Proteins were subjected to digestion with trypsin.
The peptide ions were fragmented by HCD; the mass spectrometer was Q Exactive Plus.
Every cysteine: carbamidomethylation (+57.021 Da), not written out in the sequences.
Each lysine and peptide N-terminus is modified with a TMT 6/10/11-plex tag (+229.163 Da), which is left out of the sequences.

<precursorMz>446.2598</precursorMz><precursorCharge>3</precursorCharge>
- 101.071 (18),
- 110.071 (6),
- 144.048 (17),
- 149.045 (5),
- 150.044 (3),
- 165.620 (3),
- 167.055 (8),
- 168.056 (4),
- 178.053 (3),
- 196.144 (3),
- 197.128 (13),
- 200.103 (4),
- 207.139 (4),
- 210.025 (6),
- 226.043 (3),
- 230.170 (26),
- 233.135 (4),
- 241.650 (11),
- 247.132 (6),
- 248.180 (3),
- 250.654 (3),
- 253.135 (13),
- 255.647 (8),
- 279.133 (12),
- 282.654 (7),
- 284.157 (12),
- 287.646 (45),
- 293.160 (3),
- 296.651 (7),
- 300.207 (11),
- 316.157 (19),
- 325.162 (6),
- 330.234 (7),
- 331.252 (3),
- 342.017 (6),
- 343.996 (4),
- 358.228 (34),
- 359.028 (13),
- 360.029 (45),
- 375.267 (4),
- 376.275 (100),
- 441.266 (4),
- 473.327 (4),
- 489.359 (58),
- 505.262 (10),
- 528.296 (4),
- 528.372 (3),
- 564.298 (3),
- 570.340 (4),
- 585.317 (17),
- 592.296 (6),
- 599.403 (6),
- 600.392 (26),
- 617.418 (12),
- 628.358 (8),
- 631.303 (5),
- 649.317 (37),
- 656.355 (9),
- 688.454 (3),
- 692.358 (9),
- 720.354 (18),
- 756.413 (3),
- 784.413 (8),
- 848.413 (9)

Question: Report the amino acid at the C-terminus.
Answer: Lysine (K)

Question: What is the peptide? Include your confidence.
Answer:
1. QM[Oxidation]SGAQIK, 0.99

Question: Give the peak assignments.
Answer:
mz,ion
376.28,y1
489.36,y2
649.32,b4
358.23,b1
230.17,tag ion
600.39,y3-NH3
101.07,imm(Q)
720.35,b5
585.32,b4-CH4SO
617.42,y3
505.26,b2
692.36,a5
848.41,b6
656.36,b5-CH4SO
784.41,b6-CH4SO
330.23,a1
592.30,b3
599.40,y3-H2O
631.30,b4-H2O
441.27,b2-CH4SO
200.10,internal AQ
528.30,b3-CH4SO
564.30,a3
688.45,y4

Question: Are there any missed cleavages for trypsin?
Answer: Zero missed sites.